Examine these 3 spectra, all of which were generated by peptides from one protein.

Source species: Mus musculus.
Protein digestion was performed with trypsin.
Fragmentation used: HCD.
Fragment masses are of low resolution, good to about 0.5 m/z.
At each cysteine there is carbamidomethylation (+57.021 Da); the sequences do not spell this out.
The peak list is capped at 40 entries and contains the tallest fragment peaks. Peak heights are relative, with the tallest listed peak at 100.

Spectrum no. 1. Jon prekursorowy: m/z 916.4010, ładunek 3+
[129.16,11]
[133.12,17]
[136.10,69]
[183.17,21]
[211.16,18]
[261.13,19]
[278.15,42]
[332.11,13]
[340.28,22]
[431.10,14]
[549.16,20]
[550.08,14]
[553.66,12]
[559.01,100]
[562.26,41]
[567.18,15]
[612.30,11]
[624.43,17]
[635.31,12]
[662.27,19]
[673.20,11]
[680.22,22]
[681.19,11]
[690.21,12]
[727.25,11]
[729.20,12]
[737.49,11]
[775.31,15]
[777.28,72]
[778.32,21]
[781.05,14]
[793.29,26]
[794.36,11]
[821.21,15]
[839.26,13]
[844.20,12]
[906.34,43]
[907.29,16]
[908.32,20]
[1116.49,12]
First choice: SACTM(ox)LLDSEVYNMPLESQGDENK 0.99
Interpreted peaks:
ion	m/z
y1-18	129.16
Imm-Y	136.10
y2	261.13
b5-18	549.16
y10^2+	559.01
y5	562.26
b5	567.18
b11^2+	612.30
y11^2+	624.43
b6-18	662.27
y6-17	673.20
b6	680.22
y6	690.21
b7-18	775.31
y7	777.28
y7 isotope	778.32
b7	793.29
b7 isotope	794.36
y8	906.34
y8 isotope	907.29
b8	908.32
y10	1116.49

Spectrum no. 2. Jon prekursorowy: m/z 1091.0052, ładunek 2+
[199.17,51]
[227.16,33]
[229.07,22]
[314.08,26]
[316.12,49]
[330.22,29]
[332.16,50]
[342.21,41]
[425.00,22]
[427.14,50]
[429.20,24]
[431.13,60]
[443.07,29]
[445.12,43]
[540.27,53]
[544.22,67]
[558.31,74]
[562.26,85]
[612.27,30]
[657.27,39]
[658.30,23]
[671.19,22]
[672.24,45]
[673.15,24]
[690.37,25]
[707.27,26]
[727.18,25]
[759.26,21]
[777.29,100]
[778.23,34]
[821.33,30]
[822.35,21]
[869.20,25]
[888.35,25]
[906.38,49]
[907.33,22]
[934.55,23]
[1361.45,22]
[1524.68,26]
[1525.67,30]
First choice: LLDSEVYNMPLESQGDENK 0.99
Interpreted peaks:
ion	m/z
a2	199.17
b2	227.16
a3	314.08
b3	342.21
b4	429.20
b5-18	540.27
y5-18	544.22
b5	558.31
y5	562.26
b6	657.27
y6	690.37
y7-18	759.26
y7	777.29
y7 isotope	778.23
y8-18	888.35
y8	906.38
y8 isotope	907.33
b8	934.55
y12	1361.45
y13	1524.68
y13 isotope	1525.67

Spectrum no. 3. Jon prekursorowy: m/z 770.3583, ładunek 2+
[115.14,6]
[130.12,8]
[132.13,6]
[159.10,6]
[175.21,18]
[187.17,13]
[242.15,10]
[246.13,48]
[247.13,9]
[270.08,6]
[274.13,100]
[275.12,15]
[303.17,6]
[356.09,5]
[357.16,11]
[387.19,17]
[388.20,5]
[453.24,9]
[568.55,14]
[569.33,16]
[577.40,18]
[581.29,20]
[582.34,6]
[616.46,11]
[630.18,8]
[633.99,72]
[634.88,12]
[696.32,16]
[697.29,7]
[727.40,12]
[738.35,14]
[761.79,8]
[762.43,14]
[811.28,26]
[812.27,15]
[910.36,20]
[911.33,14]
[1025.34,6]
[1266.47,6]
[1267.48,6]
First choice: SWLQDVDDKYDR 0.99
Interpreted peaks:
ion	m/z
Imm-W	159.10
y1	175.21
a2	246.13
b2	274.13
b3	387.19
b3 isotope	388.20
y3	453.24
y9^2+	577.40
y4	581.29
y4 isotope	582.34
b5	630.18
y10^2+	633.99
y5	696.32
y5 isotope	697.29
y6	811.28
y6 isotope	812.27
y7	910.36
y7 isotope	911.33
y8	1025.34
y10	1266.47

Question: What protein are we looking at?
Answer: Ankyrin repeat domain-containing protein 11 (Ankrd11, E9Q4F7).